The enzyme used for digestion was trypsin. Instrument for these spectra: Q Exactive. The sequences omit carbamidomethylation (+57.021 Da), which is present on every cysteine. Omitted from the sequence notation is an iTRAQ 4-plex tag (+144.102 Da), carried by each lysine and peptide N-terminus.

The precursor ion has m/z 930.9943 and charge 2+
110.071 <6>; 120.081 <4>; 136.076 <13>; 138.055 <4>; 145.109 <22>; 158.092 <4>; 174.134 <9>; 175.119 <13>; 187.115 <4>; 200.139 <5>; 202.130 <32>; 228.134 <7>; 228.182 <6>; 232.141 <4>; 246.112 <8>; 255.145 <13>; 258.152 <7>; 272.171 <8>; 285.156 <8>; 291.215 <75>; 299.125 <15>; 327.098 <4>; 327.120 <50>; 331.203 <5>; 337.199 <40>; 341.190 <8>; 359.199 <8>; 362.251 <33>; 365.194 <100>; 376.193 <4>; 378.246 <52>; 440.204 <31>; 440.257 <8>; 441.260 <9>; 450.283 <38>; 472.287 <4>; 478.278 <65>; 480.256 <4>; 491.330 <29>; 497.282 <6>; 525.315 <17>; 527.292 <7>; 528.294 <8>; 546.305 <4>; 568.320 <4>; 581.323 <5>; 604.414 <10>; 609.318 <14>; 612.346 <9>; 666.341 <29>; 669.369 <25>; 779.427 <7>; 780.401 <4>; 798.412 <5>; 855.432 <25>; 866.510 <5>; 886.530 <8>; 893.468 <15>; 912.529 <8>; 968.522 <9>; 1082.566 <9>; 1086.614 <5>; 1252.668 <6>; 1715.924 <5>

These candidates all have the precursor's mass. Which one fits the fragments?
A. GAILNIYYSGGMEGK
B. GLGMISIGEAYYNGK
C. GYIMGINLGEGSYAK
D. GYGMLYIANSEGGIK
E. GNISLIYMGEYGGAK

C (GYIMGINLGEGSYAK). Matched ions (b and y): 2 for A, 2 for B, 17 for C, 4 for D and 3 for E.

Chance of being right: 99%
Fragment matches: 291.215 [y1+], 362.251 [y2+], 525.315 [y3+], 612.346 [y4+], 669.369 [y5+], 798.412 [y6+], 855.432 [y7+], 968.522 [y8+], 1082.566 [y9+], 1252.668 [y11+], 202.130 [b1+], 365.194 [b2+], 478.278 [b3+], 609.318 [b4+], 666.341 [b5+], 779.427 [b6+], 893.468 [b7+], 780.401 [y6-H2O+], 174.134 [a1+], 337.199 [a2+], 450.283 [a3+], 581.323 [a4+], 200.139 [int IN-CO], 228.134 [int IN], 285.156 [int GIN], 136.076 [Imm-Y], 145.109 [cleaved tag]